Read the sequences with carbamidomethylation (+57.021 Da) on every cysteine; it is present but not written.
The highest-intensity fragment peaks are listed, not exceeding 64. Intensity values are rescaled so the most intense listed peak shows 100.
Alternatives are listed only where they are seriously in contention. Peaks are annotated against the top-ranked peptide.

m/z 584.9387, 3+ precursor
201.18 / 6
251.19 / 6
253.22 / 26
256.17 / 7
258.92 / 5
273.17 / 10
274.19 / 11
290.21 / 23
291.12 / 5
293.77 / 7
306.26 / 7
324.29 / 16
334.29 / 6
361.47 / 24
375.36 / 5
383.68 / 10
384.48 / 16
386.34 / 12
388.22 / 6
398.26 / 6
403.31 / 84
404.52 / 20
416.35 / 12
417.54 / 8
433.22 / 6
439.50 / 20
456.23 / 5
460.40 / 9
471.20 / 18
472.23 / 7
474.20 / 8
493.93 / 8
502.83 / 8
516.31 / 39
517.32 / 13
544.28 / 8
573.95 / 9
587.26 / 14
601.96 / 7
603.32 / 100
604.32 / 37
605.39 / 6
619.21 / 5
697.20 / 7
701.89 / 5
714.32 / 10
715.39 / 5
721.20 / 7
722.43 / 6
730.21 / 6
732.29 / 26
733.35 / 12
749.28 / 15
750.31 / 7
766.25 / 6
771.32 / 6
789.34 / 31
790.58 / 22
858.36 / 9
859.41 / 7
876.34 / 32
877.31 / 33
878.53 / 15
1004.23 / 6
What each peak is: 273.17 (y2-NH3); 290.21 (y2); 386.34 (y7-H2O++); 403.31 (y3); 471.20 (b3); 472.23 (b3 isotope); 516.31 (y4); 517.32 (y4 isotope); 603.32 (y5); 604.32 (y5 isotope); 619.21 (b10++); 714.32 (y6-H2O); 732.29 (y6 or b12++); 749.28 (b5); 750.31 (b5 isotope); 789.34 (y7); 876.34 (y8); 877.31 (b6)
Peptide candidates:
* FWHDYQSGESLLDR, probability 0.99
Chemical formula: C79H109N21O25
Monoisotopic mass: 1751.7903 Da
Error: +2.2 ppm
Explained intensity: 54%
Cleavages seen: 8 of 13
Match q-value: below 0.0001
Species: Bacillus subtilis
Order taken from the database: F1-H3, D4-Y5, G8-E9, D13-R14

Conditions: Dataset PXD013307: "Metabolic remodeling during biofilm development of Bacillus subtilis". The sample analysed here came from Bacillus subtilis subsp. subtilis NCIB 3610 = ATCC 6051 = DSM 10. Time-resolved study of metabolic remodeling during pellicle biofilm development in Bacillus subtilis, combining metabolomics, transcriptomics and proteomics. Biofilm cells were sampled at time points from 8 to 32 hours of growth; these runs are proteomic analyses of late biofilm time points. Recorded for this sample: strain: NCIB 3610; material: pellicle biofilm cells; time: 32 h. Protein cleavage by trypsin. Note that fragmentation was by HCD. Fragment masses are of low resolution, good to about 0.5 m/z.